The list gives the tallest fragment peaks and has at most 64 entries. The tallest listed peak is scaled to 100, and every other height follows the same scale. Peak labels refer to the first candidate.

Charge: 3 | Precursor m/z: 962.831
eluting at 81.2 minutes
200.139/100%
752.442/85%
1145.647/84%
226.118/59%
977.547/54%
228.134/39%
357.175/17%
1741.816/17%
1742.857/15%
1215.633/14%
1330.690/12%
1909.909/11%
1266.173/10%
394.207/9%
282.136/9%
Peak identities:
ion	m/z
y8+	752.442
y10+	977.547
y12+	1145.647
b2+	228.134
b3+	357.175
b15+	1741.816
b17+	1909.909
a2+	200.139
internal-PQ	226.118
internal-PAPQ	394.207
Peptide candidates:
1. NIETPEWGTVREETVPAPQPAPAGLAR, 60%
Neutral mass: 2885.471 Da

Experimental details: Species of origin: Microbacterium sp. Conditions of this sample: strain: Viu2A. Protease for the digest: trypsin. Instrument | Q Exactive HF.